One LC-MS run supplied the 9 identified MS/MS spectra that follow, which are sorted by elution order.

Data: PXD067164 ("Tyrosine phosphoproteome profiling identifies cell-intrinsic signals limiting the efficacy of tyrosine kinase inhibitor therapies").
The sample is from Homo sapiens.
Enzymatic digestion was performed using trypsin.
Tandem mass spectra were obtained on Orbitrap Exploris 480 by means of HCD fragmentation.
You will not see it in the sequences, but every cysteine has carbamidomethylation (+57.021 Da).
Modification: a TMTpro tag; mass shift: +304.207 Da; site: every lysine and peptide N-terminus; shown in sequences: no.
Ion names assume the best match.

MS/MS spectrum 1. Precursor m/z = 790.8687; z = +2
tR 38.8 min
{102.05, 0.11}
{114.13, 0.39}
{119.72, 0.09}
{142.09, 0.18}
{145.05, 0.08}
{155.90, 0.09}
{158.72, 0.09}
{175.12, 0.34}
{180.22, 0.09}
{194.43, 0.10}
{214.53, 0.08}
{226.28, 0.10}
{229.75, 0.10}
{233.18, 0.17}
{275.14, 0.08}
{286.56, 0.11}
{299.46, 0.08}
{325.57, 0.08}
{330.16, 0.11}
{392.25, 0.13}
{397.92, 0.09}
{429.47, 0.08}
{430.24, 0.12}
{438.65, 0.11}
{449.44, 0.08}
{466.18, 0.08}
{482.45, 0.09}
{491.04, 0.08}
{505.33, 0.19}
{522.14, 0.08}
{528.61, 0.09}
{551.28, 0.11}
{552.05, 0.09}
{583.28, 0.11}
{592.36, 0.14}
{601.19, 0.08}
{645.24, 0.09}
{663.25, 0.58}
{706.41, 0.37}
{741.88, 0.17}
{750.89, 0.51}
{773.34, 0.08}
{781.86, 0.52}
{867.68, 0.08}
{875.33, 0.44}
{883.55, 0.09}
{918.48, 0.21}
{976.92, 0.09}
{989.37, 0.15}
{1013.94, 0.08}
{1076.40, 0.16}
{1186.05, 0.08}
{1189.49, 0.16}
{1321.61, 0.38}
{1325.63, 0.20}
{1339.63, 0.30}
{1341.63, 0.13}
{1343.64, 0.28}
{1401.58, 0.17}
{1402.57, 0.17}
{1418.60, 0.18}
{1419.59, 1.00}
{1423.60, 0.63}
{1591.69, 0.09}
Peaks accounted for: 175.12 y1, 663.25 y5, 875.33 y7, 989.37 y8, 1076.40 y9, 1189.49 y10, 392.25 b1, 505.33 b2, 592.36 b3, 706.41 b4, 918.48 b6, 645.24 y5-H2O, 741.88 prec-H3PO4 2+, 781.86 prec-H2O 2+
Interpretation: SLSNPDY(ph)SGTR
Match confidence: firm, 99%
Not ruled out: none close
PTMs: phosphorylation on Y7 | Formula: C57[13C]7H103N16[15N]2O26P | Residues the ladder does not order: P5-D6, Y7-T10

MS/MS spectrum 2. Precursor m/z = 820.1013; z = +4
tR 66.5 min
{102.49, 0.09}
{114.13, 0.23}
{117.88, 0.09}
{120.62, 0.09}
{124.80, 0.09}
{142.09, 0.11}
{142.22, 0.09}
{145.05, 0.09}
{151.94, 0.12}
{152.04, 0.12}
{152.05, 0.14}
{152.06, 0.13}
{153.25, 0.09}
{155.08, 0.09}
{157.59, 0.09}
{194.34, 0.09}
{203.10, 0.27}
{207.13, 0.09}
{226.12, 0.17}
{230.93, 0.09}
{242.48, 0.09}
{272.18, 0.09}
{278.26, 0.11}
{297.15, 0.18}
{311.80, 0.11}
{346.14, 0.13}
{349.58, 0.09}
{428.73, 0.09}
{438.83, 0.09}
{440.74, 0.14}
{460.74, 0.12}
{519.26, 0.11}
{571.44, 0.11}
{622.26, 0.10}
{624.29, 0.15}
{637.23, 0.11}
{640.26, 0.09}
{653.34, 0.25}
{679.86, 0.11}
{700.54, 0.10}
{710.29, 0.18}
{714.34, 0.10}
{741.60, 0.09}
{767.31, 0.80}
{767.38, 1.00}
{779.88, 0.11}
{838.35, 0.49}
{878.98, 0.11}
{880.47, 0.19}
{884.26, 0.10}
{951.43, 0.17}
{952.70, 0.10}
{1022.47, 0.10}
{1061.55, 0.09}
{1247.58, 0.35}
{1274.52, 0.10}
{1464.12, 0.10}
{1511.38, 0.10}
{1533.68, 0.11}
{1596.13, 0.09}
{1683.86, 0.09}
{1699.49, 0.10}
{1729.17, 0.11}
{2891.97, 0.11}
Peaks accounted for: 710.29 y7, 767.31 y8, 838.35 y9, 951.43 y10, 1022.47 y11, 1247.58 y14, 624.29 y14 2+, 653.34 b4, 767.38 b5, 880.47 b6, 226.12 internal-PGA, 297.15 internal-PGAA, 346.14 internal-PM(ox)T
Interpretation: SSSSNLGADDGY(ph)M(ox)PM(ox)TPGAALAGSGSGSCR
Match confidence: good, 85%
Not ruled out: none close
PTMs: phosphorylation on Y12, oxidation on M13 and oxidation on M15 | Formula: C121[13C]7H207N36[15N]2O54PS3 | Residues the ladder does not order: S1-S4, G7-T16, P17-A19, S24-R30

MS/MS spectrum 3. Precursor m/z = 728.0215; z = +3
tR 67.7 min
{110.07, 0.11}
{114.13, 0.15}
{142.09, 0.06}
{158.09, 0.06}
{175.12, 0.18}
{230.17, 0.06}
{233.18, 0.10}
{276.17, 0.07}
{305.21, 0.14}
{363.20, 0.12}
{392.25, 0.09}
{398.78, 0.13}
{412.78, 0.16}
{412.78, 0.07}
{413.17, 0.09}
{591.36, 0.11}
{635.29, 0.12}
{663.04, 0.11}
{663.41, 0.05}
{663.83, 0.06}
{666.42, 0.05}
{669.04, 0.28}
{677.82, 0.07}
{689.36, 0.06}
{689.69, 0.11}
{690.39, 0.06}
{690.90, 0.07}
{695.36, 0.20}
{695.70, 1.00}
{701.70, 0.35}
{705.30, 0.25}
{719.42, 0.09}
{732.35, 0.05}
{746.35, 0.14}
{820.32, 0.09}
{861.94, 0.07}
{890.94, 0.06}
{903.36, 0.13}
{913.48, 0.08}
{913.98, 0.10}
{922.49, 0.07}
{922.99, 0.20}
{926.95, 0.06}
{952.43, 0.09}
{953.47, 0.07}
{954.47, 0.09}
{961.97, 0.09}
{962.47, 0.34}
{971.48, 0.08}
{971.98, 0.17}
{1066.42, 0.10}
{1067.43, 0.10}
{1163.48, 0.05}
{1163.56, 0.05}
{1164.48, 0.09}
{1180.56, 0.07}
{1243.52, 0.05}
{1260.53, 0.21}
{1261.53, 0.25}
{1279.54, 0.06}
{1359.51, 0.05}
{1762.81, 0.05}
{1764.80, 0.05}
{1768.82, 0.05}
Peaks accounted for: 175.12 y1, 276.17 y2, 363.20 y3, 705.30 y5, 820.32 y6, 392.25 b1, 412.78 b2 2+, 591.36 b5 2+, 158.09 y1-NH3, 903.36 y7-H3PO4, 1066.42 y8-H3PO4, 1163.48 y9-H3PO4, 1260.53 y10-H3PO4, 690.39 b7-H3PO4 2+, 695.36 prec-H3PO4 3+, 305.21 cleaved tag, 690.90 b7-H3PO4 2+ isotope, 1067.43 y8-H3PO4 isotope, 1261.53 y10-H3PO4 isotope
Interpretation: SKPPYT(ph)DY(ph)VSTR
Match confidence: firm, 99%
Not ruled out: none close
PTMs: phosphorylation on T6 and phosphorylation on Y8 | Formula: C79[13C]14H148N18[15N]4O33P2 | Residues the ladder does not order: P3-Y5, Y8-V9

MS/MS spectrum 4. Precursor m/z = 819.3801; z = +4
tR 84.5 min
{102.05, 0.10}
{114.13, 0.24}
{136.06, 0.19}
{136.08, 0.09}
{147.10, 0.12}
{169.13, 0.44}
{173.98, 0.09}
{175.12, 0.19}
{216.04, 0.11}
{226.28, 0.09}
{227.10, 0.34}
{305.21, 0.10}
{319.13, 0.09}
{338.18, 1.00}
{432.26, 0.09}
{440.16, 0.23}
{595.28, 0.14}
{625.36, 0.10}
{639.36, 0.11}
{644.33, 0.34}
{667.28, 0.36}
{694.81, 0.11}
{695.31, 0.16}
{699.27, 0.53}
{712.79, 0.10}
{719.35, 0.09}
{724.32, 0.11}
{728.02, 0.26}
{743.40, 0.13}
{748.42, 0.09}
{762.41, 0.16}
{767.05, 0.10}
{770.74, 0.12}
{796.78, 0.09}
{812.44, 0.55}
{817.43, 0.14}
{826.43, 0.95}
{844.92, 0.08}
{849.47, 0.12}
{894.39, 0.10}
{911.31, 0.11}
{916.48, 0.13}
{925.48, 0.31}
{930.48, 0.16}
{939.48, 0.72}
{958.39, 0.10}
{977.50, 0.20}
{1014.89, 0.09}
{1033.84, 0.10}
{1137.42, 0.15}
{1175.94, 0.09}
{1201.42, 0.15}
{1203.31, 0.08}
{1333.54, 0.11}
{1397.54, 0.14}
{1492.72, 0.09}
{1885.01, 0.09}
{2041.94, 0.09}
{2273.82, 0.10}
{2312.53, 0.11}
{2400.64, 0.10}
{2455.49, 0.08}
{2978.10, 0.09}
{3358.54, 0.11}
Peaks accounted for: 175.12 y1, 338.18 y2, 595.28 y5, 724.32 y6, 958.39 y8, 1201.42 y9, 1397.54 y11, 699.27 y11 2+, 639.36 b9 2+, 826.43 b13 2+, 939.48 b15 2+, 894.39 y8-CH4SO, 1137.42 y9-CH4SO, 1333.54 y11-CH4SO, 667.28 y11-CH4SO 2+, 817.43 b13-H2O 2+, 930.48 b15-H2O 2+, 440.16 internal-PVY(ph), 102.05 imm(E), 136.08 imm(Y), 216.04 imm(Y(ph)), 305.21 cleaved tag
Interpretation: AELSYRGPVSGTEPEPVY(ph)SM(ox)EAADYR
Match confidence: good, 90%
Not ruled out: none close
PTMs: phosphorylation on Y18 and oxidation on M20 | Formula: C133[13C]7H214N33[15N]2O51PS | Residues the ladder does not order: A1-V9, S10-E13, P14-E15, P16-V17, S19-M20, A22-D24

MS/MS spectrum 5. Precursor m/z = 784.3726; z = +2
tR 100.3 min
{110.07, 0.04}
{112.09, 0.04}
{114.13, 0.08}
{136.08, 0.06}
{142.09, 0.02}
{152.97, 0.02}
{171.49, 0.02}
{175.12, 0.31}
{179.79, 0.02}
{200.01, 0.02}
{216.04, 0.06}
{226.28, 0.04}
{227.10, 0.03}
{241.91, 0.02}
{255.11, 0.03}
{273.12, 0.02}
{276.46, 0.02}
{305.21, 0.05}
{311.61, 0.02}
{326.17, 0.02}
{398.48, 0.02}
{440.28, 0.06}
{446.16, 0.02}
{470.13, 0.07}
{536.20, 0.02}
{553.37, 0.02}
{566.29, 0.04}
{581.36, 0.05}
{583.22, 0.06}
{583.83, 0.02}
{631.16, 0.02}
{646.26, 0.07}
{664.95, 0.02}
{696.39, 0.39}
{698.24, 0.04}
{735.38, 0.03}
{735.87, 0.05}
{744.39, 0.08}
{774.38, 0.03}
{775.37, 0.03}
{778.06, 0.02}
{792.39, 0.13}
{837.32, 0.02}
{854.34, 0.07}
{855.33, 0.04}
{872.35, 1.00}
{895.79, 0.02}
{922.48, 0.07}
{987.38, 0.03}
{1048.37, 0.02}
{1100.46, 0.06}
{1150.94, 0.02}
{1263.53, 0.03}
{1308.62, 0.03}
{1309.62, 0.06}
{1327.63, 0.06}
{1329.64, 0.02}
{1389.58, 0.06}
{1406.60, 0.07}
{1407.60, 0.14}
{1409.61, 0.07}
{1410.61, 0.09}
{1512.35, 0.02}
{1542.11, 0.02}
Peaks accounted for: 175.12 y1, 646.26 y4, 872.35 y6, 987.38 y7, 1100.46 y8, 581.36 b2, 696.39 b3, 922.48 b5, 273.12 y2-NH3, 854.34 y6-H2O, 855.33 y6-NH3, 440.28 a1, 553.37 a2, 735.38 prec-H3PO4 2+, 775.37 prec-H2O 2+, 227.10 internal-PE, 326.17 internal-LDP, 470.13 internal-PEY(ph), 583.22 internal-PEY(ph)I, 698.24 internal-PEY(ph)ID, 112.09 imm(R-NH3), 136.08 imm(Y), 216.04 imm(Y(ph)), 305.21 cleaved tag
Interpretation: YLDPEY(ph)IDR
Match confidence: firm, 99%
Not ruled out: none close
PTMs: phosphorylation on Y6 | Formula: C62[13C]7H104N13[15N]2O24P | Residues the ladder does not order: P4-E5, Y6-D8

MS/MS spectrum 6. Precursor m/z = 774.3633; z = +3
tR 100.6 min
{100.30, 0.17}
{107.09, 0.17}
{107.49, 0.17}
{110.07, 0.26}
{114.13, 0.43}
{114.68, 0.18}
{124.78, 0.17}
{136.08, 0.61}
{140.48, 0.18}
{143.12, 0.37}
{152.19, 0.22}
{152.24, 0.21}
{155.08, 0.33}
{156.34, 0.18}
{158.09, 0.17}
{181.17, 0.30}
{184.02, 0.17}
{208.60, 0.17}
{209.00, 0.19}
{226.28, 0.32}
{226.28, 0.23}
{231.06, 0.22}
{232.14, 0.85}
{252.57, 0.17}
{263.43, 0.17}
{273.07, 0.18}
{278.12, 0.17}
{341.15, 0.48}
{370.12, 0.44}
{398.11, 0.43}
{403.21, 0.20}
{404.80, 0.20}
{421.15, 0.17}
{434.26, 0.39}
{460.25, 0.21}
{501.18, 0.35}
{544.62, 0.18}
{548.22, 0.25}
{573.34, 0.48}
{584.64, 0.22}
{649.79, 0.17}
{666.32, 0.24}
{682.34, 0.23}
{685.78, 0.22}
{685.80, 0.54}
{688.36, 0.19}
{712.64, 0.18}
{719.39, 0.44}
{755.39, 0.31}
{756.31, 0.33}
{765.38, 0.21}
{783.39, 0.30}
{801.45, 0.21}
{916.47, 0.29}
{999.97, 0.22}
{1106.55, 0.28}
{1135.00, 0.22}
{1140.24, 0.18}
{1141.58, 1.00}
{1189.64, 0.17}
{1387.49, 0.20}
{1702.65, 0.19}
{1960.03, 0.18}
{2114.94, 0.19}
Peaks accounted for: 232.14 y2, 460.25 y4, 573.34 y5, 688.36 y6, 801.45 y7, 916.47 y8, 1141.58 y10, 434.26 b1, 682.34 b3, 783.39 b4, 158.09 y1-NH3, 719.39 b4-CH4SO, 765.38 b4-H2O, 755.39 a4, 341.15 internal-PQD, 398.11 internal-PGY(ph), 136.08 imm(Y)
Interpretation: ETM(ox)TPGY(ph)PQDLDIIDGR
Match confidence: firm, 98%
Not ruled out: none close
PTMs: oxidation on M3 and phosphorylation on Y7 | Formula: C90[13C]7H155N22[15N]2O37PS | Residues the ladder does not order: T2-M3, P5-Y7, P8-Q9, I14-D15, G16-R17

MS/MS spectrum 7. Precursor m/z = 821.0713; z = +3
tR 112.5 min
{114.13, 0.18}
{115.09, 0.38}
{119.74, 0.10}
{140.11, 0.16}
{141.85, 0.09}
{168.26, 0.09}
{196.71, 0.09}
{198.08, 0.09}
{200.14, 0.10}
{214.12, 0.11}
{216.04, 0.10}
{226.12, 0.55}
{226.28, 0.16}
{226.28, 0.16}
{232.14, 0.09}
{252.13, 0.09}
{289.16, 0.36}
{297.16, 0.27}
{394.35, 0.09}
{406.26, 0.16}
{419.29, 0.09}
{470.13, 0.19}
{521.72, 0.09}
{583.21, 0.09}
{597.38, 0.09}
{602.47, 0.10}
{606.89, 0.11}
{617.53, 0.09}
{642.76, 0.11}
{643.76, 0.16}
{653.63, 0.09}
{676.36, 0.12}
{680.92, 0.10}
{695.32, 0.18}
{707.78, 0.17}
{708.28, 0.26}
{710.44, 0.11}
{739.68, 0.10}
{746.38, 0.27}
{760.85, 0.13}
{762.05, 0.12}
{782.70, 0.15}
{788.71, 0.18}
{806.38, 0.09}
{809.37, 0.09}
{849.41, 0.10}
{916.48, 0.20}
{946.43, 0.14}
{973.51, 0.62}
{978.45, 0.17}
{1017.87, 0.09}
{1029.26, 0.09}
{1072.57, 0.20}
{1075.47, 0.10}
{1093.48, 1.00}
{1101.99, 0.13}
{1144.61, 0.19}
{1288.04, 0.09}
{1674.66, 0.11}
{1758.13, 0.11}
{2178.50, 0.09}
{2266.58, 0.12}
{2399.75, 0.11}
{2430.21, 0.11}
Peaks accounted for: 289.16 y2, 746.38 y7, 916.48 y9, 973.51 y10, 1072.57 y11, 406.26 b1, 849.41 b4, 978.45 b5, 1093.48 b6, 1075.47 b6-H2O, 214.12 internal-VGG, 297.16 internal-PQA, 216.04 imm(Y(ph))
Interpretation: TVTY(ph)EDPQAVGGLASALDNR
Match confidence: good, 90%
Not ruled out: none close
PTMs: phosphorylation on Y4 | Formula: C96[13C]7H167N26[15N]2O39P | Residues the ladder does not order: V2-Y4, P7-A9, G12-L13, A14-D18, N19-R20

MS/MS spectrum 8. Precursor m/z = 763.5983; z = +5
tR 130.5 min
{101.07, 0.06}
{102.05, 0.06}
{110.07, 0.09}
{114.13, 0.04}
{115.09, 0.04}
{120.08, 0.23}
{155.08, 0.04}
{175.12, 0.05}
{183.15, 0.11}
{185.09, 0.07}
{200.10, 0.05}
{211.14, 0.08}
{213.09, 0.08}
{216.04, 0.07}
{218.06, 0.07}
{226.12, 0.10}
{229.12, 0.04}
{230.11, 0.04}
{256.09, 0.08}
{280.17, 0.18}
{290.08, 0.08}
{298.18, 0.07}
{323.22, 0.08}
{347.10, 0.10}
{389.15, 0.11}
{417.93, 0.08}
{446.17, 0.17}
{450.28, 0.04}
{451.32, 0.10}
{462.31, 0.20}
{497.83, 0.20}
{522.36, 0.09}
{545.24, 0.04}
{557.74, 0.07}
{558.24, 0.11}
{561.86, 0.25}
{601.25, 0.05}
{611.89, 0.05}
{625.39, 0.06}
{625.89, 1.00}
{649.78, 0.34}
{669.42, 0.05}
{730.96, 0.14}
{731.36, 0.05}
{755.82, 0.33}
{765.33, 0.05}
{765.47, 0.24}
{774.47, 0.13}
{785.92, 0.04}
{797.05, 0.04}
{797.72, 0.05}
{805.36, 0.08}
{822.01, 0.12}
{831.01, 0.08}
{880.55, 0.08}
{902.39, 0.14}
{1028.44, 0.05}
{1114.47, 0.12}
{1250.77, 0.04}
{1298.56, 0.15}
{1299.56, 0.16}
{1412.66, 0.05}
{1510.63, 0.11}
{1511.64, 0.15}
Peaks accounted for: 175.12 y1, 765.33 y5, 902.39 y6, 1114.47 y8, 557.74 y8 2+, 601.25 y9 2+, 1298.56 y10, 649.78 y10 2+, 1510.63 y12, 755.82 y12 2+, 805.36 y13 2+, 462.31 b3 2+, 497.83 b4 2+, 561.86 b5 2+, 1250.77 b6, 625.89 b6 2+, 730.96 b8 2+, 774.47 b9 2+, 831.01 b10 2+, 880.55 b11 2+, 765.47 b9-H2O 2+, 822.01 b10-H2O 2+, 183.15 internal-PL-CO, 185.09 internal-PS, 200.10 internal-AQ, 211.14 internal-PL, 213.09 internal-PD, 218.06 internal-GC, 226.12 internal-QP, 229.12 internal-EV, 280.17 internal-PLS-H2O, 290.08 internal-CE, 298.18 internal-PLS, 347.10 internal-GCE, 389.15 internal-CEV, 446.17 internal-VGCE, 101.07 imm(Q), 102.05 imm(E), 110.07 imm(H), 120.08 imm(F), 216.04 imm(Y(ph)), 1299.56 y10 isotope, 1511.64 y12 isotope
Interpretation: SKVAQQPLSLVGCEVVPDPSPDHLY(ph)SFR
Match confidence: firm, 99%
Not ruled out: none close
PTMs: phosphorylation on Y25 | Formula: C155[13C]14H268N39[15N]4O52PS | Residues the ladder does not order: S1-V3, P7-L8, G12-V15, P17-D18, P21-D22, L24-F27

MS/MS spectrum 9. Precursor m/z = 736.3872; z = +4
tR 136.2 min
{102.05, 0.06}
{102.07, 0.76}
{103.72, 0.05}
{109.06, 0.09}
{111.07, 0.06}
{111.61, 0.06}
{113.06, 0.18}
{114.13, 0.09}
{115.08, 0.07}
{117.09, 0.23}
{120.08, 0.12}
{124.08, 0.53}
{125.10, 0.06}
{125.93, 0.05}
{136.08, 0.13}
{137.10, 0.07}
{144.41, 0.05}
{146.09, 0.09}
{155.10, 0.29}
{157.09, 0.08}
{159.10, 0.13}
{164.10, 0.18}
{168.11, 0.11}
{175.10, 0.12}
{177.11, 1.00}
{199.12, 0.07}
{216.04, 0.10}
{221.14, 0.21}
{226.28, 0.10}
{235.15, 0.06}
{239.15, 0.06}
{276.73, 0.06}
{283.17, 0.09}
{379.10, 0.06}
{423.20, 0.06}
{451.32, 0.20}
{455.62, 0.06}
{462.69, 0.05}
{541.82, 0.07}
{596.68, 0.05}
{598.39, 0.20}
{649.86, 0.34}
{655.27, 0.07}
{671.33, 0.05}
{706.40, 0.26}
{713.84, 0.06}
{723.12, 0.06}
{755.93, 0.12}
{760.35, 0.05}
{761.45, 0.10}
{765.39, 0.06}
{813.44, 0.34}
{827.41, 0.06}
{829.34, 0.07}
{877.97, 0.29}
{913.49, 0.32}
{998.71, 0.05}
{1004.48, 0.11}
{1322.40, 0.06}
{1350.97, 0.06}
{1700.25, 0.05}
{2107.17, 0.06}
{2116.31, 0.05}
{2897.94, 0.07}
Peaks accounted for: 451.32 y1, 598.39 y2, 761.45 y3, 1004.48 y4, 541.82 b4 2+, 649.86 b6 2+, 706.40 b7 2+, 755.93 b8 2+, 813.44 b9 2+, 877.97 b10 2+, 913.49 b11 2+, 102.05 imm(E), 120.08 imm(F), 136.08 imm(Y), 216.04 imm(Y(ph))
Interpretation: ETKDTDIVDEAIY(ph)YFK
Match confidence: good, 95%
Not ruled out: none close
PTMs: phosphorylation on Y13 | Formula: C113[13C]21H208N21[15N]6O43P | Residues the ladder does not order: E1-D4, T5-D6